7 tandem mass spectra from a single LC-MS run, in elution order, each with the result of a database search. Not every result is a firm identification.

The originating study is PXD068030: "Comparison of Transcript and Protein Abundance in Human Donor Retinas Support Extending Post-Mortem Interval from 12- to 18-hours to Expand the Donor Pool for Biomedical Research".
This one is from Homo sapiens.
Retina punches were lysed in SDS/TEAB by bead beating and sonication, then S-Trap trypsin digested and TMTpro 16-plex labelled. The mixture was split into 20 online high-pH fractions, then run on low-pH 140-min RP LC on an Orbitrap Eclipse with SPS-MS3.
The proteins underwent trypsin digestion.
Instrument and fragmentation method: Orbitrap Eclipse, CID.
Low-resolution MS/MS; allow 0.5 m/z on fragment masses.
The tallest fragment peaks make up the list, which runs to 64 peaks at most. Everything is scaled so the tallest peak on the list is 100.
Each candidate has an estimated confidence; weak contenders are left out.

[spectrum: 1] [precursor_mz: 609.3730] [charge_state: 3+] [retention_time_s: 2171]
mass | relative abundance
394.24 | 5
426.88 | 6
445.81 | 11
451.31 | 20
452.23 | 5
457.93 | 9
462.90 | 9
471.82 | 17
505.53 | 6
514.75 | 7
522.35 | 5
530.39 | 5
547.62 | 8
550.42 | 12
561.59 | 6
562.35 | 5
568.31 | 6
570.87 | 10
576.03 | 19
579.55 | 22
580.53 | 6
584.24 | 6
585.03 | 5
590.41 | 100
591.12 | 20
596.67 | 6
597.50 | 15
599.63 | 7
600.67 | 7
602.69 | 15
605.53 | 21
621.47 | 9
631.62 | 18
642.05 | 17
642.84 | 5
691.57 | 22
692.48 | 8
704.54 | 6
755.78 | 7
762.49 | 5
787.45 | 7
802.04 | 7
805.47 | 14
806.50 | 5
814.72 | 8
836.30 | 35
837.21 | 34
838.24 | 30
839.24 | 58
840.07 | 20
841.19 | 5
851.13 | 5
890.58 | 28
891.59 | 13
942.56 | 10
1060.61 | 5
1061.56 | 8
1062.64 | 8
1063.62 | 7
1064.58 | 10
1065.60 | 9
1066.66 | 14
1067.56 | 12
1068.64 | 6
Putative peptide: unknown

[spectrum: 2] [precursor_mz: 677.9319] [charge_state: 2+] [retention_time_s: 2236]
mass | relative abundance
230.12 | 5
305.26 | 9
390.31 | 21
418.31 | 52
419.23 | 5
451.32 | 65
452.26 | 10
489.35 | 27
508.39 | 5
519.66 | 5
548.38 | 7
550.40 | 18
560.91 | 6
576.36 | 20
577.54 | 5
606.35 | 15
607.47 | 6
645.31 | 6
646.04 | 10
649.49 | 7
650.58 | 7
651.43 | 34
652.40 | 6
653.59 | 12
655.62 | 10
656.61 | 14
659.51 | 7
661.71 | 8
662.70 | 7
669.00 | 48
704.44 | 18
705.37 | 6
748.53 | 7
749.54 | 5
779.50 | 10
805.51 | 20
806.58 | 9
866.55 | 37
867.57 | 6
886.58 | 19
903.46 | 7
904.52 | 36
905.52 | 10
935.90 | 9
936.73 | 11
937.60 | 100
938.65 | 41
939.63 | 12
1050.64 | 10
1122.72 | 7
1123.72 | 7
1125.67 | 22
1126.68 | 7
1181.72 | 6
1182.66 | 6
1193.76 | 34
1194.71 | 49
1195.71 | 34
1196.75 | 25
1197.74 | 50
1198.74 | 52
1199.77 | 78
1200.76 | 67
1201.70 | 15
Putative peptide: (+304.21)-IASQLSK(+304.21) [0.65]
Fragment matches: a1 at 390.31 | b1 at 418.31 | b1 13C at 419.23 | y1 at 451.32 | y1 13C at 452.26 | b2 at 489.35 | a3 at 548.38 | b3 at 576.36 | b3 13C at 577.54 | y3 at 651.43 | y3 13C at 652.40 | parent-H2O²⁺ at 669.00 | b4 at 704.44 | b4 13C at 705.37 | y4 at 779.50 | y5 at 866.55 | y5 13C at 867.57 | b6-H2O at 886.58 | b6 at 904.52 | b6 13C at 905.52 | y6 at 937.60 | y6 13C at 938.65

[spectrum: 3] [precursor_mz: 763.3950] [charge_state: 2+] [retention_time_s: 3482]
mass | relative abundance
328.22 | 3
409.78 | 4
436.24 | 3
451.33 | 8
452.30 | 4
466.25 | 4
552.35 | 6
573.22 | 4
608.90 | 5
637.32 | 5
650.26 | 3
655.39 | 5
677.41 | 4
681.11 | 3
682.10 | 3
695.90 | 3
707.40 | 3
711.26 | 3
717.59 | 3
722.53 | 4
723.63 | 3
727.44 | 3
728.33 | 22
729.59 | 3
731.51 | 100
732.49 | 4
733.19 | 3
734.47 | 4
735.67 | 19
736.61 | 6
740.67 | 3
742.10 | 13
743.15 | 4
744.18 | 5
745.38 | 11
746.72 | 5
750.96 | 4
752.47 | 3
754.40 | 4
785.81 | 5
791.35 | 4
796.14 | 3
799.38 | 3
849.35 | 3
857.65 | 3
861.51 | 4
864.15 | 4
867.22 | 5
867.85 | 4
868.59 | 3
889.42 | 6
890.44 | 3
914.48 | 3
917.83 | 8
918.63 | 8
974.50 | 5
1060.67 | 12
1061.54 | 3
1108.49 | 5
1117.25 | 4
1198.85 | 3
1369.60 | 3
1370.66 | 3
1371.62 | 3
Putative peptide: unidentified

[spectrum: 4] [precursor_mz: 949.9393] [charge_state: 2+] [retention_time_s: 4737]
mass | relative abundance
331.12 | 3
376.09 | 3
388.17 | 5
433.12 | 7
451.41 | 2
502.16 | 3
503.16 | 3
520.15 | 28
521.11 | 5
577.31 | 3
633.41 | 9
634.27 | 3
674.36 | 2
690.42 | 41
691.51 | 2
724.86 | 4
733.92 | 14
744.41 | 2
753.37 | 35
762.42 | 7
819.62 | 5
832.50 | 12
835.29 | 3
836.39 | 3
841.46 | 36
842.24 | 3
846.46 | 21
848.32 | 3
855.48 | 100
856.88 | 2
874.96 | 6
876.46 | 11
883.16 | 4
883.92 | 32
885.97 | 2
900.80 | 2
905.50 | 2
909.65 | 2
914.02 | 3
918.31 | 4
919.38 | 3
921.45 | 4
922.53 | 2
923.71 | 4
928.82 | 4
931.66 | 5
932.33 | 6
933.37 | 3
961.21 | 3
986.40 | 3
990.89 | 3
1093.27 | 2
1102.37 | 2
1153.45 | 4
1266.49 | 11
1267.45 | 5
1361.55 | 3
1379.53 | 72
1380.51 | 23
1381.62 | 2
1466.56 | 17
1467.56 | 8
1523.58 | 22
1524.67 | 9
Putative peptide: unidentified

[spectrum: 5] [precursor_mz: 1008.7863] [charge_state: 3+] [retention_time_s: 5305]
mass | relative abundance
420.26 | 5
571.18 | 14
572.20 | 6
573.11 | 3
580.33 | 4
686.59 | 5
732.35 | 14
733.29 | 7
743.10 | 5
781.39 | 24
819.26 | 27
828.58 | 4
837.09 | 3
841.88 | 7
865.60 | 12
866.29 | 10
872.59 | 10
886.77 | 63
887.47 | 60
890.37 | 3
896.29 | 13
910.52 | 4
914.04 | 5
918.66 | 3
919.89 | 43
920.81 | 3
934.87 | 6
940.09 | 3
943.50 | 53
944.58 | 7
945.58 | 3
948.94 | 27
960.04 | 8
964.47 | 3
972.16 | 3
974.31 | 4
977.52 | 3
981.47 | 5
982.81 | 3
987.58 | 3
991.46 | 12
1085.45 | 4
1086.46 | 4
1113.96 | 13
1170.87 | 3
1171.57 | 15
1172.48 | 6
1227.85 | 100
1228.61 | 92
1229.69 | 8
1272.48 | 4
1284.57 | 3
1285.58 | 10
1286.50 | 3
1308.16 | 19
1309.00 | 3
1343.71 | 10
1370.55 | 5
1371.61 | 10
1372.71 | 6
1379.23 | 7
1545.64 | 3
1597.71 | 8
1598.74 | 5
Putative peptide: no reliable match

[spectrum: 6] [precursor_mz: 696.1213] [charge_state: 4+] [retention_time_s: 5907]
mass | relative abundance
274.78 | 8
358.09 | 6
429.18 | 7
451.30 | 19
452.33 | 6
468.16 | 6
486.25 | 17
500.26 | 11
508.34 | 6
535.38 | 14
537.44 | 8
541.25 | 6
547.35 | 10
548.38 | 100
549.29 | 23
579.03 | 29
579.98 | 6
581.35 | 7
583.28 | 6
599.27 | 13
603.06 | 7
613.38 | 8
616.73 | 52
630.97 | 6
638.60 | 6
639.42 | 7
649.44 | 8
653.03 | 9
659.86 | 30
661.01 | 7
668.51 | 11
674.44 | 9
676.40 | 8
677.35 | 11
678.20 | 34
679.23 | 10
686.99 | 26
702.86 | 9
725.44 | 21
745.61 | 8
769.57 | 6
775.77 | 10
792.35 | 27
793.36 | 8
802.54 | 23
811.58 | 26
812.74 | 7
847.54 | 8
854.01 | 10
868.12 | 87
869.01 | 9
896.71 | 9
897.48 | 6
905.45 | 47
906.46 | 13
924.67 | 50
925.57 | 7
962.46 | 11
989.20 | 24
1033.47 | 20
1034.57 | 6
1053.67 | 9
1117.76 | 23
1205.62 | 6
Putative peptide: no peptide assigned

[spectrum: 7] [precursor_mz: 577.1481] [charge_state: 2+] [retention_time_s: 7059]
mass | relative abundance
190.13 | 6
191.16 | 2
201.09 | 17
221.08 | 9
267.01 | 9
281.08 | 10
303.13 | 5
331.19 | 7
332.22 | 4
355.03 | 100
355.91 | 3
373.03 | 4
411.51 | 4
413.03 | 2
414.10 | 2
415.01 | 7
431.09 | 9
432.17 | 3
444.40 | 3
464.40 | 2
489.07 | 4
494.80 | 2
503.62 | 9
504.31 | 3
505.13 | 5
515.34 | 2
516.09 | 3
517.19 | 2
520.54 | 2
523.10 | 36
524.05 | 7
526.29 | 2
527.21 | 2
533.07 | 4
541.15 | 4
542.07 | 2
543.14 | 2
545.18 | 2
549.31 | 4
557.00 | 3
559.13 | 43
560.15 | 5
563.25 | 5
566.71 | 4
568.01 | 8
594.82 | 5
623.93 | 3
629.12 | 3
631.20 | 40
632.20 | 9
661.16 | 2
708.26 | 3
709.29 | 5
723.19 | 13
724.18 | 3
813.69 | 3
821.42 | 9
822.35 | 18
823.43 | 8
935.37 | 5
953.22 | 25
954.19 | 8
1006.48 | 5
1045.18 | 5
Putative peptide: no confident match